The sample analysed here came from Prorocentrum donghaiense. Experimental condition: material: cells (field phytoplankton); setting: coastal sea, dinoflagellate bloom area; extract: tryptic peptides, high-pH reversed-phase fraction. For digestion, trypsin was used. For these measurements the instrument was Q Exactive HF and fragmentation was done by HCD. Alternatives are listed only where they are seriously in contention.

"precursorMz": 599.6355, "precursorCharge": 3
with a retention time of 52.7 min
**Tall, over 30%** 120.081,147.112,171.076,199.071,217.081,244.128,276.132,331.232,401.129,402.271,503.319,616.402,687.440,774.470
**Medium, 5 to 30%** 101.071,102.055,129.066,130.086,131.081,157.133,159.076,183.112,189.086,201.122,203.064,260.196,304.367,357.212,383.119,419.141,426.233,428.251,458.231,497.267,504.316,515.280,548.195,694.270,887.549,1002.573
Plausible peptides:
- ESSDFQTDLSALTAAIK, 99%
Monoisotopic mass: 1795.8840 Da
Matched intensity: 86%
Bond coverage: 13 of 16
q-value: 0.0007
Protein: Uncharacterized protein (PCOR1329_LOCUS59557, A0ABN9VR52)
Observed mass: 1795.885 Da
Assigned peaks:
Q immonium	101.071
a1	102.055
F immonium	120.081
y1-NH3	130.086
internal SA-CO	131.081
y1	147.112
internal SA	159.076
internal LS-H2O	183.112
a2	189.086
b2-H2O	199.071
internal LS	201.122
internal SD	203.064
b2	217.081
internal TAA	244.128
y2	260.196
internal FQ	276.132
y3	331.232
internal ALTA	357.212
b4-H2O	401.129
y4	402.271
b4	419.141
y5	503.319
b5-H2O	548.195
y6	616.402
y7	687.440
b6	694.270
y8	774.470
y9	887.549
y10	1002.573